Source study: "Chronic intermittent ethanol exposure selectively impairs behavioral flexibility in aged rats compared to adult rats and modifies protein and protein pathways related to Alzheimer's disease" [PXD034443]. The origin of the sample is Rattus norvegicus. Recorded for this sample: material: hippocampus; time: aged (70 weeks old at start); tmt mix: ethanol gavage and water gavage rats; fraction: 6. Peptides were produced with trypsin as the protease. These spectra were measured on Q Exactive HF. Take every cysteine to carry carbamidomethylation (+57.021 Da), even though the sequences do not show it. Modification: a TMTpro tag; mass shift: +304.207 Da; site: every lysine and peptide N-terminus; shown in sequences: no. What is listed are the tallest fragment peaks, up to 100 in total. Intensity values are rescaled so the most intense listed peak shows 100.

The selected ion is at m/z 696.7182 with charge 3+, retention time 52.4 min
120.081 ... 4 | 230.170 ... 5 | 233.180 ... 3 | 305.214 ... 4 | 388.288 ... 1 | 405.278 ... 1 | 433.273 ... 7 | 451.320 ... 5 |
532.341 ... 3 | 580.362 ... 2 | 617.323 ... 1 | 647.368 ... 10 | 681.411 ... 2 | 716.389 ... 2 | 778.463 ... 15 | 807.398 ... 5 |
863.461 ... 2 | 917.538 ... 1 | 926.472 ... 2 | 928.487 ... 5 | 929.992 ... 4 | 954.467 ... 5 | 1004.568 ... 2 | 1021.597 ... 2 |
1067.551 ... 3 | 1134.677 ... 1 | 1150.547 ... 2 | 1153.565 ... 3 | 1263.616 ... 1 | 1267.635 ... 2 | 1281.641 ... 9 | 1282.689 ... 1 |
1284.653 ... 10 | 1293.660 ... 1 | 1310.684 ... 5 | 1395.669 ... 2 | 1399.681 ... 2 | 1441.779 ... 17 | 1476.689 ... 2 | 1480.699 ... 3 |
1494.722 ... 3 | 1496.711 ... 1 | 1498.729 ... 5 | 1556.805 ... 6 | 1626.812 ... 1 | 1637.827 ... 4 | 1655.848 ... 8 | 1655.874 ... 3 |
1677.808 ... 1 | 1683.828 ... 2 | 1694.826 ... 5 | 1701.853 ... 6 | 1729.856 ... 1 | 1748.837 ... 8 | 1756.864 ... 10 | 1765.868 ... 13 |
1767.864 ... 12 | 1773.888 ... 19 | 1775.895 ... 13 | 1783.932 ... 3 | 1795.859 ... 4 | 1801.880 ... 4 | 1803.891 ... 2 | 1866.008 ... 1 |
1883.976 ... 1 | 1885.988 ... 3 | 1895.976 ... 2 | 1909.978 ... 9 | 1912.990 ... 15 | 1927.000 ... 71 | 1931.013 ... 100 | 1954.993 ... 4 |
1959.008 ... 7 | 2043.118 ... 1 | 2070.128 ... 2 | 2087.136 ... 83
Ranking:
1. QVDCFLSRPTEK, very strong, 99%
PTMs: only the fixed ones; Formula: C79[13C]14H152N20[15N]4O27S; Backbone bonds with an ion: 10 of 11; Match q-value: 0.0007; From protein: Gap junction alpha-1 protein (Gja1, P08050); Protein positions: 195-206; Observed mass: 2087.133 Da; Order not shown by the fragments: S7-R8
Fragment annotation:
120.081: imm. F
305.214: tag ion
405.278: a1
433.273: b1
451.320: y1
532.341: b2
580.362: y2
647.368: b3
681.411: y3
778.463: y4
807.398: b4
917.538: y5-NH3
926.472: a5
954.467: b5
1004.568: y6-NH3
1021.597: y6
1067.551: b6
1134.677: y7
1282.689: a8
1293.660: b8-NH3
1310.684: b8
1441.779: y9
1556.805: y10
1637.827: b11
1655.874: y11